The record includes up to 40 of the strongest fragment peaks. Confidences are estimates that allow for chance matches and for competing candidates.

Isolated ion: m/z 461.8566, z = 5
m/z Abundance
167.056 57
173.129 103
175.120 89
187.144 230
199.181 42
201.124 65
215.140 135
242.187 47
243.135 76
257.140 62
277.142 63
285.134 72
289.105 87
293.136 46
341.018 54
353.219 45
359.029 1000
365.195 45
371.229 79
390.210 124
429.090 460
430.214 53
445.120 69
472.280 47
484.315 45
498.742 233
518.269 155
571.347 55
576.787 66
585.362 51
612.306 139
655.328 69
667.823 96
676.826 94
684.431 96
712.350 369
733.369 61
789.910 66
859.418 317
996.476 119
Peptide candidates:
1. GVVTIKELLEAGVHFGHQTNR, firm, 99%
Molecular formula: C102H165N31O30
Monoisotopic mass: 2304.2339 Da
Precursor error: +5.5 ppm
Share of listed intensity explained: 45%
Protein: Small ribosomal subunit protein uS2 (rpsB, A0A0K2GB56)
Position in protein: 2-22
Organism: Nitrospira moscoviensis
Residues whose order the peaks leave open: G1-E7, G12-V13, T19-N20
Peak assignments: y1 (175.120), int IKE-H2O (353.219), int AGVH (365.195), int IKE (371.229), y3 (390.210), y7++ (430.214), int TIKE (472.280), int IKEL (484.315), y8++ (498.742), y4 (518.269), y10++ (576.787), y11++ (612.306), y5 (655.328), y12-H2O++ (667.823), y12++ (676.826), y6 (712.350), y13++ (733.369), y14++ (789.910), y7 (859.418), y8 (996.476)

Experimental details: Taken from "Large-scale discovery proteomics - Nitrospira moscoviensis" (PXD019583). Biological source: Nitrospira moscoviensis. Sample details: strain: M-1; genome: NZ_CP011801.1; material: cells; medium: NOB mineral salts medium with nitrite; setting: membrane bioreactor, steady state; extract: membrane protein fraction (DDM solubilised). Digestion protease: trypsin. Instrument = Q Exactive.